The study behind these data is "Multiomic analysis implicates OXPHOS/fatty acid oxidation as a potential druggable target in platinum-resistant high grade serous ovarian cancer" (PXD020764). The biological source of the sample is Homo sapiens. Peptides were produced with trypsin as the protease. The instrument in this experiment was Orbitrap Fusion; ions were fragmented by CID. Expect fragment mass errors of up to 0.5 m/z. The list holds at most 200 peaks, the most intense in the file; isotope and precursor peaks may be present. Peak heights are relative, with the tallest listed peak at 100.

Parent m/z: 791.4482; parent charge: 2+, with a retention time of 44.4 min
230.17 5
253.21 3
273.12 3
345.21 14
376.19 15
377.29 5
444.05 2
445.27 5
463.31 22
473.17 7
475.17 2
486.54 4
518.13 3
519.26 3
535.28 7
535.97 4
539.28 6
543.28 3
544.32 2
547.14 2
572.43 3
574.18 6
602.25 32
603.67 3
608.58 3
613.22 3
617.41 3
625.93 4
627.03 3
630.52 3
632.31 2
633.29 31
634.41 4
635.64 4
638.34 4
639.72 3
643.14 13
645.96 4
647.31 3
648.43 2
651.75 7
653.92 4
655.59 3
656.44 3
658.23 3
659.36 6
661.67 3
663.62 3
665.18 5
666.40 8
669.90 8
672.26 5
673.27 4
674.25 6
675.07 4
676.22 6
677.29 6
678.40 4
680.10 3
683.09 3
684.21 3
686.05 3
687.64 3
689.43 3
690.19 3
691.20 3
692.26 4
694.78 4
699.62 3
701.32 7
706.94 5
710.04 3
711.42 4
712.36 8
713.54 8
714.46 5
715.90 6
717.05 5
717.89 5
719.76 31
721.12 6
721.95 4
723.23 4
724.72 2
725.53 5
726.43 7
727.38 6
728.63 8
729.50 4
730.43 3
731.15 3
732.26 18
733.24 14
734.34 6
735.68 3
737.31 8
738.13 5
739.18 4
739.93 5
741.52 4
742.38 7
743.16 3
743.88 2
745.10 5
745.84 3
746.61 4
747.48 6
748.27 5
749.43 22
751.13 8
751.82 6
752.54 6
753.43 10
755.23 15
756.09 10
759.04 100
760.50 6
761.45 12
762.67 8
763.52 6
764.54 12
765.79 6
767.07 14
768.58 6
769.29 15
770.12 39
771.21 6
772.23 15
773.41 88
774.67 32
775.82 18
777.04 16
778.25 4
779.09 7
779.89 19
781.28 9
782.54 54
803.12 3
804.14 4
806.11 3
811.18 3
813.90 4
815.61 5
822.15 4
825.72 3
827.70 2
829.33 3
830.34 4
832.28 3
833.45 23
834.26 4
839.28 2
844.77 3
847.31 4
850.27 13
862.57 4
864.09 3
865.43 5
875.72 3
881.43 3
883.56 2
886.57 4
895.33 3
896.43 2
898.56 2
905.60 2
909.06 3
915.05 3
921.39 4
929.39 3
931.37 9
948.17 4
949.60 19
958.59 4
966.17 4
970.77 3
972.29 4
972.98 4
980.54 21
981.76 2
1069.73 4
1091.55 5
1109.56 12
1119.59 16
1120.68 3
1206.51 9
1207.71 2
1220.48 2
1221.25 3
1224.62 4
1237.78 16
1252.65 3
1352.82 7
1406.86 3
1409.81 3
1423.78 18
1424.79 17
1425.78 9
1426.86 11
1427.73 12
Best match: [TMT6plex]-DQEFTVK[Acetyl]SK[TMT6plex]
Estimated confidence: confident, 99%
Mods: a TMT 6/10/11-plex tag on the N-terminus, acetylation on K7 and a TMT 6/10/11-plex tag on K9; Mass error: +0.2 ppm; Matched intensity: 23%; Cleavages seen: 8 of 8; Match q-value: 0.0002; Protein match: Filamin-A (FLNA, P21333); Location: 988-996; Precursor neutral mass: 1580.882 Da
Peaks accounted for: 345.21 -> b(1) | 376.19 -> y(1) | 377.29 -> y(1)+i | 463.31 -> y(2) | 473.17 -> b(2) | 602.25 -> b(3) | 633.29 -> y(3) | 634.41 -> y(3)+i | 732.26 -> b(4)-NH3 | 749.43 -> b(4) | 782.54 -> p-H2O²⁺ | 833.45 -> y(5) | 834.26 -> y(5)+i | 850.27 -> b(5) | 931.37 -> b(6)-H2O | 980.54 -> y(6) | 1109.56 -> y(7) | 1119.59 -> b(7) | 1120.68 -> b(7)+i | 1206.51 -> b(8) | 1207.71 -> b(8)+i | 1237.78 -> y(8)